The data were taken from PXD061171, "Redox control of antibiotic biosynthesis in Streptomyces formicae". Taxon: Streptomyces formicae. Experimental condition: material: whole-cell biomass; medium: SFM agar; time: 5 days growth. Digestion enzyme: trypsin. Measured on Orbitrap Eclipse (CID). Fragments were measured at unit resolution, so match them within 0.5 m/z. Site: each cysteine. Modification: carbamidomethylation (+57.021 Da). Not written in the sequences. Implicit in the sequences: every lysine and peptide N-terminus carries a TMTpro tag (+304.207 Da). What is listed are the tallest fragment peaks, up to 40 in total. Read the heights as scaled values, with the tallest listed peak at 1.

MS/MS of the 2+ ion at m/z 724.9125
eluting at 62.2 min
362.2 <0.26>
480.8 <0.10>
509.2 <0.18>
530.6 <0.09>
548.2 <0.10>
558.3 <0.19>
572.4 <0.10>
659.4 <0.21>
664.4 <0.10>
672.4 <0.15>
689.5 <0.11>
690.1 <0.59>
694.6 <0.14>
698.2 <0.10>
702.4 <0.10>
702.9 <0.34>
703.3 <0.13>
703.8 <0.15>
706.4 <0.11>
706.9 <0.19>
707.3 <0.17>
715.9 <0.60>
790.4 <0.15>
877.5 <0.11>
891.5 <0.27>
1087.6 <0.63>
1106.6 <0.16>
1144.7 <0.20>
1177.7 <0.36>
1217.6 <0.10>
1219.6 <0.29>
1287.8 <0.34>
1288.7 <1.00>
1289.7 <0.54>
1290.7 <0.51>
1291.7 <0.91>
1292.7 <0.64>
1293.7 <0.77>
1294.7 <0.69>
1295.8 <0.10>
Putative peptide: GPVTFATGAAPR
Match confidence: 99%
Elemental formula: C59[13C]7H106N16[15N]2O18
Monoisotopic mass: 1447.8108 Da
Mass error: -0.2 ppm
Share of listed intensity explained: 25%
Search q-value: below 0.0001
From protein: Putative integral membrane protein (KY5_3827, A0A291QBL3)
Location: 16-27
Species: Streptomyces formicae
Measured neutral mass: 1447.810 Da
Interpreted peaks:
* 362.2 = b1
* 558.3 = b3
* 572.4 = y6
* 659.4 = b4
* 715.9 = precursor-H2O++
* 790.4 = y8
* 877.5 = b6
* 891.5 = y9
* 1087.6 = y11
* 1106.6 = b9
* 1177.7 = b10